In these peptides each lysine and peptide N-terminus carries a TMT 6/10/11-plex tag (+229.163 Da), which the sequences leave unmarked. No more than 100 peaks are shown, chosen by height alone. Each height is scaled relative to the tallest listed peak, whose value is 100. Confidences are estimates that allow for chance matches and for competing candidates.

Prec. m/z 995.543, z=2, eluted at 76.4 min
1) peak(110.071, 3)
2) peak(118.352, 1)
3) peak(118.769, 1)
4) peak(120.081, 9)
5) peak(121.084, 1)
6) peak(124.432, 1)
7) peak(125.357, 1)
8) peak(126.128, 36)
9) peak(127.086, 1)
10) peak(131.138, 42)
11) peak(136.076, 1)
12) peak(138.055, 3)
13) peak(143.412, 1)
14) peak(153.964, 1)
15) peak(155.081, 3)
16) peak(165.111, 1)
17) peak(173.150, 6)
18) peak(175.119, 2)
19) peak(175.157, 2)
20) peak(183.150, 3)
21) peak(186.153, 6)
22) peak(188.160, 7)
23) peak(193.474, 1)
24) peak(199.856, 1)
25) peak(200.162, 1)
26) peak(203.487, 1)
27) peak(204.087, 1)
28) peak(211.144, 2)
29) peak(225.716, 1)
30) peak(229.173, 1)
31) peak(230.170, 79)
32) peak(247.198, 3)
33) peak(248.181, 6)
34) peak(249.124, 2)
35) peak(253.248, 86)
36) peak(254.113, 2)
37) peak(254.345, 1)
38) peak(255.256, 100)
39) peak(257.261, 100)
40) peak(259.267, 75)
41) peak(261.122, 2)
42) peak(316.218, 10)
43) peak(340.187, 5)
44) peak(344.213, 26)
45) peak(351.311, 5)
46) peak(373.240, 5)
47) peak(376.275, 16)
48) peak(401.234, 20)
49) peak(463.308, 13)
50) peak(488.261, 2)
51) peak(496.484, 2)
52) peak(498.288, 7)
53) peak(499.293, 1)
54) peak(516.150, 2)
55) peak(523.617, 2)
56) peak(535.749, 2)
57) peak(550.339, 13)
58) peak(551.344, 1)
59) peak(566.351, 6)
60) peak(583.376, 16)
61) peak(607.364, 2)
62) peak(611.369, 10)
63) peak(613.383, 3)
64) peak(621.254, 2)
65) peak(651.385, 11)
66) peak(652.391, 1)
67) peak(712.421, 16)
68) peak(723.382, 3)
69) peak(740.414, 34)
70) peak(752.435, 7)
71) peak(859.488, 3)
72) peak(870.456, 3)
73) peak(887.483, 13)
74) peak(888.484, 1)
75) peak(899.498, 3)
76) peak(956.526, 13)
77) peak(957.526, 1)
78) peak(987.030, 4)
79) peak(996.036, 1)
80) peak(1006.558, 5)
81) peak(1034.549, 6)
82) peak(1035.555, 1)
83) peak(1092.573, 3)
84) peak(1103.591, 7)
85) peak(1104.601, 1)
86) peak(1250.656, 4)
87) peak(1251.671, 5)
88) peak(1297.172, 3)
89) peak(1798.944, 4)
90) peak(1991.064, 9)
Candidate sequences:
  NGPLEFFGFTTSSK [99%]
Share of listed intensity explained: 48%
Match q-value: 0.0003
Species: Pisum sativum
Precursor neutral mass: 1989.071 Da
Stretches of unproven order: none
Fragment matches: 120.08 imm F, 121.08 imm F isotope, 126.13 reporter, 131.14 reporter, 230.17 whole tag, 316.22 a1, 340.19 PLE internal, 344.21 b1, 373.24 a2, 376.28 y1, 401.23 b2, 463.31 y2, 498.29 b3, 499.29 b3 isotope, 550.34 y3, 551.34 y3 isotope, 583.38 a4, 611.37 b4, 651.39 y4, 652.39 y4 isotope, 712.42 a5, 723.38 b5-NH3, 740.41 b5, 752.44 y5, 859.49 a6, 870.46 b6-NH3, 887.48 b6, 888.48 b6 isotope, 899.50 y6, 956.53 y7, 957.53 y7 isotope, 987.03 precursor-NH3²⁺, 1006.56 a7, 1034.55 b7, 1035.56 b7 isotope, 1103.59 y8, 1104.60 y8 isotope, 1250.66 y9, 1251.67 y9 isotope

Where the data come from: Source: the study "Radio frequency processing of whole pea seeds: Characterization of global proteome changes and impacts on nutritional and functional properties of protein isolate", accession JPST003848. The sample was sourced from Lathyrus oleraceus subsp. oleraceus. Yellow pea seeds were treated with radio frequency processing and the protein isolate was analysed by TMT-labelled global proteomics. Runs are fractions of two TMT plexes; the mixed conditions are labelled within each run. Digestion protease: trypsin. The mass spectrometer used for acquisition was Q Exactive.